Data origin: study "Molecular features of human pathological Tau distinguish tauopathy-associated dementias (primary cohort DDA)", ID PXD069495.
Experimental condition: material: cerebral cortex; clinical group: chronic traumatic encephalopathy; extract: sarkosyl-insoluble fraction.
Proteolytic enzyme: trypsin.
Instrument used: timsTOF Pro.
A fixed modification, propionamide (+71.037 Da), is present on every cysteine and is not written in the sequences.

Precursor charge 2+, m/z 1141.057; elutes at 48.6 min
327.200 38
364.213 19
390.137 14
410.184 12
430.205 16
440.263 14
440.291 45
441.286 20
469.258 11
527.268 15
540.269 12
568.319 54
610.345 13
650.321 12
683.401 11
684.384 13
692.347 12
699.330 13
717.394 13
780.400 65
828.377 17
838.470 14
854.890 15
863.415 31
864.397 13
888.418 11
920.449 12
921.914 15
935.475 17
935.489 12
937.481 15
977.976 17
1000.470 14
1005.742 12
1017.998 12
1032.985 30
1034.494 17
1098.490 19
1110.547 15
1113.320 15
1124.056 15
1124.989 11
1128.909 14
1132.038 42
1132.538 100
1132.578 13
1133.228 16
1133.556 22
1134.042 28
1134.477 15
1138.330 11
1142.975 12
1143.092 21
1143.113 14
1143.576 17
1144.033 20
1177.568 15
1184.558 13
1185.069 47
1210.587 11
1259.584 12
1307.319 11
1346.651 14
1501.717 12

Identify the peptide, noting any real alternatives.
NVIIWGN(+0.98)HSSTQYPDVNHAK - 95%

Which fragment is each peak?
469.258 -> y4, 568.319 -> y5 +V, 780.400 -> y7 +PD, 1259.584 -> y11, 1346.651 -> y12 +S, 828.377 -> y15++ +GN(+0.98)H, 1034.494 -> y18++ +IIW, 327.200 -> b3 +NVI, 440.291 -> b4 +I, 683.401 -> b6 +WG, 935.475 -> b8 +N(+0.98)H, 1210.587 -> b11 +SST, 1501.717 -> b13 +QY, 1132.038 -> p-H2O++, 1132.538 -> p-NH3++

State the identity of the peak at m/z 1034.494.
The m/z 1034.494 peak is y18++, meaning the last 18 residues (IIWGNHSSTQYPDVNHAK), charge 2+.

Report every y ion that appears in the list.
y4, y5, y7, y11, y12, y15 and y18.

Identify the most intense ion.
m/z 1132.538 = p-NH3++; the whole peptide after loss of ammonia.